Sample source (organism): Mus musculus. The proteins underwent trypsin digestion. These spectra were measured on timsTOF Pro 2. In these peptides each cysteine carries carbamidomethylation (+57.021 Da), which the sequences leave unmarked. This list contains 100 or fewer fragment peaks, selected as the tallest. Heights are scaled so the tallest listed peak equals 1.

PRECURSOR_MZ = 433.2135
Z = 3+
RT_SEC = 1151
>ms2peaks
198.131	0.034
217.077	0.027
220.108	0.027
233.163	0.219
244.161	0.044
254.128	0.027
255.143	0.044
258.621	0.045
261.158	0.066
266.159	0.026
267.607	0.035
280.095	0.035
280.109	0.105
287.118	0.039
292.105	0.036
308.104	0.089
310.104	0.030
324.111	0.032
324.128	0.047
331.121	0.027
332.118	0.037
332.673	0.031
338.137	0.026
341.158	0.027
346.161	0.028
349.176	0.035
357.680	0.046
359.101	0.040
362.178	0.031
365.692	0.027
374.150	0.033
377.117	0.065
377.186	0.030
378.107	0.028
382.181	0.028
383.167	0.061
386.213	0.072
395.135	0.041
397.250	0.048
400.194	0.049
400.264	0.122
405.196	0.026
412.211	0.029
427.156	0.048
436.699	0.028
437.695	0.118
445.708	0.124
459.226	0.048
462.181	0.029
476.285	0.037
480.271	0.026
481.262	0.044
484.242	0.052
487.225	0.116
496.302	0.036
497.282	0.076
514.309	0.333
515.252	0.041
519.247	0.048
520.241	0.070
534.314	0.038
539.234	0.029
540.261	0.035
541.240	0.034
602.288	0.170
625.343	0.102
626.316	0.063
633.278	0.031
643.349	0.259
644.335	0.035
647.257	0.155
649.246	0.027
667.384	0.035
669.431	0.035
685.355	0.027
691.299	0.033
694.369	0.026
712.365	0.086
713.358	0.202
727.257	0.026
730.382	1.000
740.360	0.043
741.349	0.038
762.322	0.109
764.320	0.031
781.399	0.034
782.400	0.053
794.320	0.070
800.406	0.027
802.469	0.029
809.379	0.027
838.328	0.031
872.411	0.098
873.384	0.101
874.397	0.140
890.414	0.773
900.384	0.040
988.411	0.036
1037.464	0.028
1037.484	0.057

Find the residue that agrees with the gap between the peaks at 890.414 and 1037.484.
The distance between the peaks is 147.070, which fits the residue mass of phenylalanine (F), 147.068.

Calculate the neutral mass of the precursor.
1296.619 Da, where the mass equals 3 times (m/z − 1.00728).

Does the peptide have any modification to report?
No reportable modification.

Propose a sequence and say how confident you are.
FLFCSENRPK (very high)

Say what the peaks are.
233.163,a2
261.158,b2
280.109,internal FC-CO
308.104,internal FC
331.121,internal SEN
365.692,y6^2+
382.181,internal ENR-H2O
395.135,internal FCS
400.194,internal ENR
400.264,y3
436.699,y7-H2O^2+
445.708,y7^2+
487.225,internal SENR
497.282,y4-NH3
514.309,y4
519.247,y8^2+
625.343,y5-H2O
626.316,y5-NH3
643.349,y5
712.365,y6-H2O
713.358,y6-NH3
730.382,y6
872.411,y7-H2O
873.384,y7-NH3
890.414,y7
1037.464,b8-NH3
1037.484,y8

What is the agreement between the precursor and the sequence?
Theoretical m/z = 433.2168, thus error = -7.6 ppm.

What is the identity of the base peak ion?
m/z 730.382 is labelled y6, which refers to the last 6 residues (SENRPK), charge 1+.